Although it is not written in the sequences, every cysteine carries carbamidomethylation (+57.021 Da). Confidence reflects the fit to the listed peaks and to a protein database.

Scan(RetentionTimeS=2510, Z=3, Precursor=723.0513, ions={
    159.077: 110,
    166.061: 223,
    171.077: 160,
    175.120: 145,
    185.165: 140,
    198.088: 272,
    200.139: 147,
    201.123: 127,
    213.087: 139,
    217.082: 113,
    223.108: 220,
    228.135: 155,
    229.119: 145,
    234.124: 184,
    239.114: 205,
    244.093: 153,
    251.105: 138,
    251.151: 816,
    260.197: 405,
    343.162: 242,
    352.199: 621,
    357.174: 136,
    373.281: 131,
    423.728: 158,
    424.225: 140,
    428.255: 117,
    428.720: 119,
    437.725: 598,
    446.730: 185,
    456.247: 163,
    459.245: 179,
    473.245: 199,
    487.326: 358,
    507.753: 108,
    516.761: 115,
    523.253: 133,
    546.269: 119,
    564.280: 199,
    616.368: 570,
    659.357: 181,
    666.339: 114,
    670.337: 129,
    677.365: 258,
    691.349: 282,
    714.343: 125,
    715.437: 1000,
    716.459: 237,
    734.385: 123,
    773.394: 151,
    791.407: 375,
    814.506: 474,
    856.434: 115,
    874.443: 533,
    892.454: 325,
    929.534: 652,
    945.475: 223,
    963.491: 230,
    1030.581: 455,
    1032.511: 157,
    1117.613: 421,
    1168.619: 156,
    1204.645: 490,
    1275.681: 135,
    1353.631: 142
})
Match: IHTPDLGGTASSTDVVENILK [99%]
Modifications: none
Chemical formula: C93H155N25O34
Monoisotopic mass: 2166.1168 Da
Mass error: +7.0 ppm
Share of listed intensity explained: 77%
Neutral mass: 2166.132 Da
Order taken from the database: I1-H2, P4-D5, L20-K21
What each peak is: y6 (715.44) | b2 (251.15) | y8 (929.53) | b3 (352.20) | b9-H2O++ (437.73) | y5 (616.37) | b9-H2O (874.44) | y11 (1204.65) | y7 (814.51) | y9 (1030.58) | y10 (1117.61) | y2 (260.20) | b8 (791.41) | y4 (487.33) | b9 (892.45) | b6 (677.37) | internal-VEN (343.16) | b10 (963.49) | b10-H2O (945.48) | internal-HT (239.11) | b10-H2O++ (473.25) | b5 (564.28) | b9++ (446.73) | b6-H2O (659.36) | internal-VENI (456.25) | b11-H2O (1032.51) | internal-NI (228.14) | internal-EN (244.09) | b8-H2O (773.39) | internal-NI-CO (200.14) | internal-DL (229.12) | b14 (1353.63) | internal-PD (213.09) | y12 (1275.68) | y3 (373.28) | internal-DL-CO (201.12) | b7 (734.39) | b5-H2O (546.27) | b11-H2O++ (516.76) | internal-TD (217.08) | internal-GT (159.08)

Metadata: Protease used: trypsin. The experiment used Q Exactive HF as its mass spectrometer.